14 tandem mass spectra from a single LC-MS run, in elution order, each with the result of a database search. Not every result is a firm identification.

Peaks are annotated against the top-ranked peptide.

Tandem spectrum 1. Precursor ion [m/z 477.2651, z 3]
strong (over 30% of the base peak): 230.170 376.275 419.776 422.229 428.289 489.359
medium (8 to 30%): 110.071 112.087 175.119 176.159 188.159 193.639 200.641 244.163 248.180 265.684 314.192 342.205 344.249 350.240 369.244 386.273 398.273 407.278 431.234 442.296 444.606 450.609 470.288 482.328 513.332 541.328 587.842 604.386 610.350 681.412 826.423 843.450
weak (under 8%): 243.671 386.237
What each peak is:
* 376.275 = y1
* 489.359 = y2
* 604.386 = y3
* 386.273 = b1
* 193.639 = b1++
* 244.163 = b2++
* 470.288 = b2-NH3
* 541.328 = b3-NH3
* 314.192 = b4-H3PO4++
* 843.450 = b6-H3PO4
* 422.229 = b6-H3PO4++
* 444.606 = p-H3PO4+++
* 112.087 = imm R-NH3
* 230.170 = tag ion
Likeliest peptide: [TMT6plex]-RTAS[Phospho]TDLK[TMT6plex] - 95%
Chemical formula: C52[13C]8H107N14[15N]2O21P
Observed mass: 1428.773 Da

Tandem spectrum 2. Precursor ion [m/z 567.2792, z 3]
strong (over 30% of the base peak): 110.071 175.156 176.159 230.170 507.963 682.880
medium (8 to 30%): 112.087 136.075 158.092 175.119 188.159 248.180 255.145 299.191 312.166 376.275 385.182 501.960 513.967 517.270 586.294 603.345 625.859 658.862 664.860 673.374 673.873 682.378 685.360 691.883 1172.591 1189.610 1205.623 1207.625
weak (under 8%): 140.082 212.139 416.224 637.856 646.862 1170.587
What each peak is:
* 175.119 = y1
* 416.224 = y4
* 517.270 = y5
* 158.092 = y1-NH3
* 255.145 = y2-NH3
* 312.166 = y3-NH3
* 586.294 = y6-H3PO4
* 685.360 = y7-H3PO4
* 603.345 = y9-H3PO4++
* 112.087 = imm R-NH3
* 136.075 = imm Y
* 230.170 = tag ion
Likeliest peptide: [TMT6plex]-S[Phospho]YK[TMT6plex]VS[Phospho]TSGPR - 95%
Chemical formula: C62[13C]8H118N16[15N]2O26P2
Observed mass: 1698.816 Da

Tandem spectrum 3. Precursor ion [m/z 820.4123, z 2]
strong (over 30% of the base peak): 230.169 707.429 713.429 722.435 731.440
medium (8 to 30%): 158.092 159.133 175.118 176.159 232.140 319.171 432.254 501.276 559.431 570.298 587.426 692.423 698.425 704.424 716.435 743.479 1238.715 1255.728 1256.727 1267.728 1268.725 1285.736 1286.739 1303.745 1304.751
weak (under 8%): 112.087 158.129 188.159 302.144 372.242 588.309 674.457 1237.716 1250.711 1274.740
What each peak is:
* 175.118 = y1
* 232.140 = y2
* 319.171 = y3
* 432.254 = y4
* 587.426 = b1
* 674.457 = b2
* 158.092 = y1-NH3
* 302.144 = y3-NH3
* 501.276 = y5-H3PO4
* 588.309 = y6-H3PO4
* 743.479 = b3-H3PO4
* 559.431 = a1
* 112.087 = imm R-NH3
* 230.169 = tag ion
Likeliest peptide: [TMT6plex]-K[TMT6plex]SS[Phospho]ISS[Phospho]ISGR - 85% / [TMT6plex]-K[TMT6plex]SS[Phospho]IS[Phospho]SISGR - 10%
Chemical formula: C57[13C]8H118N16[15N]2O26P2
Observed mass: 1638.810 Da

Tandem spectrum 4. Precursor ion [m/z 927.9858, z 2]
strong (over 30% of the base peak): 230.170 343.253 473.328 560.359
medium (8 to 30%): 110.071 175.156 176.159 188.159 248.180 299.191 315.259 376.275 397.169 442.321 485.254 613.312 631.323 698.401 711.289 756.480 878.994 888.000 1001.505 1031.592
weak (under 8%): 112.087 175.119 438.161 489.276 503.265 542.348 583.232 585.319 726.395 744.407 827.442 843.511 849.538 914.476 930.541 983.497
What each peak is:
* 376.275 = y1
* 473.328 = y2
* 560.359 = y3
* 756.480 = y5
* 843.511 = y6
* 930.541 = y7
* 1031.592 = y8
* 397.169 = b1
* 583.232 = b3
* 711.289 = b4
* 542.348 = y3-H2O
* 485.254 = b3-H3PO4
* 613.312 = b4-H3PO4
* 726.395 = b5-H3PO4
* 827.442 = b6-H3PO4
* 914.476 = b7-H3PO4
* 1001.505 = b8-H3PO4
* 878.994 = p-H3PO4++
* 230.170 = tag ion
Likeliest peptide: [TMT6plex]-S[Phospho]GEQITSSPVSPK[TMT6plex] - 99%
Chemical formula: C71[13C]8H134N17[15N]2O29P
Observed mass: 1853.957 Da

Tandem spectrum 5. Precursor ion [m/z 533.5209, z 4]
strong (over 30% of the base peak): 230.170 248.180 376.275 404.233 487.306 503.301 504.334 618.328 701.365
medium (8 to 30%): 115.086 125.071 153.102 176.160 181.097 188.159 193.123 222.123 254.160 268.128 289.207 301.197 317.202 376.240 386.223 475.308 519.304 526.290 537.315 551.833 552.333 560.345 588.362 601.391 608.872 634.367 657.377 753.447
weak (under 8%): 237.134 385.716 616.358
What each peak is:
* 376.275 = y1
* 504.334 = y2
* 601.391 = y3
* 301.197 = y3++
* 317.202 = b1
* 404.233 = b2
* 503.301 = b3
* 618.328 = b4
* 487.306 = y2-NH3
* 386.223 = b2-H2O
* 701.365 = b5-H3PO4
* 526.290 = b8-H3PO4++
* 289.207 = a1
* 376.240 = a2
* 475.308 = a3
* 254.160 = PR internal
* 230.170 = tag ion
Likeliest peptide: [TMT6plex]-SSVDT[Phospho]PPRLST[Phospho]PQK[TMT6plex] - 65% / [TMT6plex]-SSVDT[Phospho]PPRLS[Phospho]TPQK[TMT6plex] - 30%
Observed mass: 2130.054 Da

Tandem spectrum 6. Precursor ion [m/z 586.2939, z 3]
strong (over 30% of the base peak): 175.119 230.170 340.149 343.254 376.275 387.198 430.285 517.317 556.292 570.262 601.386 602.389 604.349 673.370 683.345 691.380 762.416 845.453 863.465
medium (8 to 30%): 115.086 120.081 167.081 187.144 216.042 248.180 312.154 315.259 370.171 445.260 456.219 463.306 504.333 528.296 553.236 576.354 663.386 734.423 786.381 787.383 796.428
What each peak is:
* 175.119 = y1
* 387.198 = y3
* 343.254 = b1
* 430.285 = b2
* 517.317 = b3
* 604.349 = b4
* 691.380 = b5
* 762.416 = b6
* 863.465 = b7
* 370.171 = y3-NH3
* 456.219 = y4-H3PO4
* 570.262 = y5-H3PO4
* 683.345 = y6-H3PO4
* 796.428 = y7-H3PO4
* 673.370 = b5-H2O
* 845.453 = b7-H2O
* 315.259 = a1
* 576.354 = a4
* 663.386 = a5
* 734.423 = a6
* 230.170 = tag ion
Likeliest peptide: [TMT6plex]-LSSSSATLLNS[Phospho]PDR - 99%
Chemical formula: C67[13C]4H123N19[15N]O29P
Observed mass: 1755.860 Da

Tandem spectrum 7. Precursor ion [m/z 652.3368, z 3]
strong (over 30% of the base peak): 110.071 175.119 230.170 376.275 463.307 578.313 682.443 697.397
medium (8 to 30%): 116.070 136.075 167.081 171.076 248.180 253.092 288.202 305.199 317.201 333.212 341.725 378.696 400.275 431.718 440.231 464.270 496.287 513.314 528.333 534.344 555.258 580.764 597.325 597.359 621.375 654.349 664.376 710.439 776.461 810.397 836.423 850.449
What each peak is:
* 175.119 = y1
* 513.314 = y4
* 697.397 = y6
* 400.275 = b2
* 528.333 = b3
* 496.287 = y4-NH3
* 597.359 = b4-H3PO4
* 710.439 = b5-H3PO4
* 110.071 = imm H
* 230.170 = tag ion
Likeliest peptide: [TMT6plex]-GLQS[Phospho]LPTHDPSPLQR - 75% / [TMT6plex]-GLQSLPT[Phospho]HDPSPLQR - 20%
Observed mass: 1953.989 Da

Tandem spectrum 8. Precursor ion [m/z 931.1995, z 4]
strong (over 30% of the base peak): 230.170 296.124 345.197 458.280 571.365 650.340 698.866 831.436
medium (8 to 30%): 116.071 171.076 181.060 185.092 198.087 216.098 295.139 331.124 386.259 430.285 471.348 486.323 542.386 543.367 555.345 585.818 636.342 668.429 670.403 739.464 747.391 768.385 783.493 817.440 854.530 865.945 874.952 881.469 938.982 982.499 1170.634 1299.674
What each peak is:
* 116.071 = y1
* 768.385 = y4
* 881.469 = y5
* 345.197 = b1
* 458.280 = b2
* 571.365 = b3
* 1170.634 = b9
* 585.818 = b9++
* 1299.674 = b10
* 650.340 = b10++
* 698.866 = b11++
* 747.391 = b12++
* 831.436 = b14++
* 874.952 = b15++
* 938.982 = b16++
* 982.499 = b17++
* 185.092 = y2-H3PO4
* 670.403 = y4-H3PO4
* 783.493 = y5-H3PO4
* 854.530 = y6-H3PO4
* 865.945 = b15-H2O++
* 430.285 = a2
* 543.367 = a3
* 198.087 = SQ-H2O internal
* 216.098 = SQ internal
* 331.124 = SQD internal
* 471.348 = LK[TMT6plex] internal
* 486.323 = K[TMT6plex]Q internal
* 542.386 = ALK[TMT6plex] internal
* 230.170 = tag ion
Likeliest peptide: [TMT6plex]-DLLPSGSRDEPPPASQSTSQDC[Carbamidomethyl]SQALK[TMT6plex]QS[Phospho]P - 99%
Chemical formula: C146[13C]8H252N41[15N]2O59PS
Observed mass: 3720.769 Da

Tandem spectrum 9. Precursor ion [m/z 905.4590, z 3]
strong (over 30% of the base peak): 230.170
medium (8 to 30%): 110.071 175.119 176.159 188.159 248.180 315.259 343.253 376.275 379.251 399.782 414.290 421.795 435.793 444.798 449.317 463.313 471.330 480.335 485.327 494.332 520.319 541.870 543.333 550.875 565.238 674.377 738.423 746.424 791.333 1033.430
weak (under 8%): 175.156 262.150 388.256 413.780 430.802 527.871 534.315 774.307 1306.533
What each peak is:
* 175.119 = y1
* 565.238 = y4
* 791.333 = y6
* 1033.430 = y8
* 1306.533 = y11
* 534.315 = b5++
* 774.307 = y6-NH3
* 379.251 = b3-H3PO4++
* 435.793 = b4-H3PO4++
* 485.327 = b5-H3PO4++
* 541.870 = b6-H3PO4++
* 230.170 = tag ion
Likeliest peptide: [TMT6plex]-K[TMT6plex]TS[Phospho]LVIVESADNQPETC[Carbamidomethyl]ER - 65% / [TMT6plex]-K[TMT6plex]T[Phospho]SLVIVESADNQPETC[Carbamidomethyl]ER - 25%
Observed mass: 2713.355 Da

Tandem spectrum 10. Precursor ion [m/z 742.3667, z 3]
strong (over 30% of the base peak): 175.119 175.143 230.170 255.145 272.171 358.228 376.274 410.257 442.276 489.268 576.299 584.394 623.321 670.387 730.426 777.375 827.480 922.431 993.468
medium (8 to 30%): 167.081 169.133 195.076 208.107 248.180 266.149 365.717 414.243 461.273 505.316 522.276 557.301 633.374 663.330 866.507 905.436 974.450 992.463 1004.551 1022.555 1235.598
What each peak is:
* 175.119 = y1
* 272.171 = y2
* 442.276 = y4
* 557.301 = y5
* 670.387 = y6
* 866.507 = y8
* 358.228 = b2
* 489.268 = b3
* 576.299 = b4
* 663.330 = b5
* 777.375 = b6
* 905.436 = b7
* 992.463 = b8
* 255.145 = y2-NH3
* 1022.555 = y10-H3PO4
* 974.450 = b8-H2O
* 461.273 = a3
* 230.170 = tag ion
Likeliest peptide: [TMT6plex]-AGMSSNQSISS[Phospho]PVLDAVPR - 75% / [TMT6plex]-AGMSSNQSIS[Phospho]SPVLDAVPR - 25%
Observed mass: 2224.078 Da

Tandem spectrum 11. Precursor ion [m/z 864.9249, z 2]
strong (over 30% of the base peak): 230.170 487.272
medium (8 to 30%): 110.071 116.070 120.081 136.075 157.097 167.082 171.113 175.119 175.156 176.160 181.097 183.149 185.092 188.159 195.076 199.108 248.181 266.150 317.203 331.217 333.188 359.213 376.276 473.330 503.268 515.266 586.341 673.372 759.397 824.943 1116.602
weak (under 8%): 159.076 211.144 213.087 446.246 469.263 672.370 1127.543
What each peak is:
* 175.119 = y1
* 333.188 = y3
* 672.370 = y6
* 759.397 = y7
* 1116.602 = y10
* 359.213 = b1
* 446.246 = b2
* 515.266 = b3-H3PO4
* 331.217 = a1
* 120.081 = imm F
* 230.170 = tag ion
Likeliest peptide: [TMT6plex]-ESS[Phospho]PFLSPLEASR - 98%
Chemical formula: C70[13C]4H119N17[15N]O27P
Observed mass: 1727.835 Da

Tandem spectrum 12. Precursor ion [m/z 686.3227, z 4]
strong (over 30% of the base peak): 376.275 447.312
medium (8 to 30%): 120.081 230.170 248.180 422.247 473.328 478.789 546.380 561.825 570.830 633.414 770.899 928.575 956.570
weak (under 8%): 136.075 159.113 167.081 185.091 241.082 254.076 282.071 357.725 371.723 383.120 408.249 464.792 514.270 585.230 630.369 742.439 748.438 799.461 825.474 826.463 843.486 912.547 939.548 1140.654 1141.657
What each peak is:
* 376.275 = y1
* 447.312 = y2
* 546.380 = y3
* 633.414 = y4
* 748.438 = y5
* 742.439 = b4
* 371.723 = b4++
* 843.486 = b5
* 422.247 = b5++
* 956.570 = b6
* 478.789 = b6++
* 1140.654 = b8
* 570.830 = b8++
* 825.474 = b5-H2O
* 826.463 = b5-NH3
* 939.548 = b6-NH3
* 561.825 = b8-H2O++
* 928.575 = a6
* 167.081 = PS-H2O internal
* 185.091 = PS internal
* 120.081 = imm F
* 230.170 = tag ion
* 1141.657 = b8 isotope
Likeliest peptide: [TMT6plex]-RNLETLPSFS[Phospho]S[Phospho]DEEDSVAK[TMT6plex] - 80% / [TMT6plex]-RNLETLPS[Phospho]FSS[Phospho]DEEDSVAK[TMT6plex] - 10% / [TMT6plex]-RNLETLPS[Phospho]FS[Phospho]SDEEDSVAK[TMT6plex] - 5%
Observed mass: 2741.262 Da

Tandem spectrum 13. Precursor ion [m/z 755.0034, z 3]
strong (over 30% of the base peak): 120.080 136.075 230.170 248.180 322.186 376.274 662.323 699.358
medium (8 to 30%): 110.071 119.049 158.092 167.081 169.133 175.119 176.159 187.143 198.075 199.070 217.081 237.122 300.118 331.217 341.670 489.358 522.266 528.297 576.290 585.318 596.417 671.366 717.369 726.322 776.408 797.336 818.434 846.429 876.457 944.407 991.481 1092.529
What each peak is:
* 175.119 = y1
* 322.186 = y2
* 522.266 = y4
* 726.322 = y6
* 331.217 = b1
* 797.336 = b5
* 944.407 = b6
* 158.092 = y1-NH3
* 662.323 = y6-CH4SO
* 876.457 = y8-CH4SO
* 991.481 = y9-CH4SO
* 1092.529 = y10-CH4SO
* 528.297 = b3-H3PO4
* 585.318 = b4-H3PO4
* 699.358 = b5-H3PO4
* 846.429 = b6-H3PO4
* 199.070 = TD-H2O internal
* 217.081 = TD internal
* 120.080 = imm F
* 136.075 = imm Y
* 230.170 = tag ion
Likeliest peptide: [TMT6plex]-TQS[Phospho]GNFYTDTLGM[Oxidation]AEFR - 98%
Chemical formula: C92[13C]4H145N23[15N]O35PS
Observed mass: 2261.988 Da

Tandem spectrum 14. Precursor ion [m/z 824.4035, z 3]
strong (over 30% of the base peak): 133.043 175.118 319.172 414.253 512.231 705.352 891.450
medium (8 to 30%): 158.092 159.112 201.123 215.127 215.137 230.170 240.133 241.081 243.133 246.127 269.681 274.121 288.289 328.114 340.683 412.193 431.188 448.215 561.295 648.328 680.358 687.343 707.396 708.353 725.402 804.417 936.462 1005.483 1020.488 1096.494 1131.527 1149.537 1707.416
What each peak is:
* 175.118 = y1
* 319.172 = y3
* 448.215 = y4
* 561.295 = y5
* 648.328 = y6
* 705.352 = y7
* 804.417 = y8
* 891.450 = y9
* 1020.488 = y10
* 1149.537 = y11
* 512.231 = b2
* 708.353 = b4
* 936.462 = b6
* 1096.494 = b7
* 158.092 = y1-NH3
* 431.188 = y4-NH3
* 687.343 = y7-H2O
* 1131.527 = y11-H2O
* 414.253 = b2-H3PO4
* 725.402 = b5-H3PO4
* 680.358 = a4
* 201.123 = SL internal
* 215.137 = LE-CO internal
* 243.133 = LE internal
* 246.127 = LC[Carbamidomethyl]-CO internal
* 274.121 = LC[Carbamidomethyl] internal
* 133.043 = imm C(cam)
* 230.170 = tag ion
Likeliest peptide: [TMT6plex]-TT[Phospho]PVDLC[Carbamidomethyl]LLEESVGSLEGSR - 75% / [TMT6plex]-T[Phospho]TPVDLC[Carbamidomethyl]LLEESVGSLEGSR - 20%
Observed mass: 2470.189 Da

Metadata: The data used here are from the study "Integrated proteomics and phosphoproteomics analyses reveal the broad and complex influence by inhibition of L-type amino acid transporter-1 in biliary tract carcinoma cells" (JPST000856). Derived from Homo sapiens. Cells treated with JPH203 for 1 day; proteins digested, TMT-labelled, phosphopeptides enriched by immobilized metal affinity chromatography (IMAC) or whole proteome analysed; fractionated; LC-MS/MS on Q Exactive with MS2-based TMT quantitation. Experimental condition: strain: KKU-100; material: biliary tract cancer cells; extract: IMAC phosphopeptide enrichment. Proteolytic enzyme: trypsin. Spectra were acquired on Q Exactive.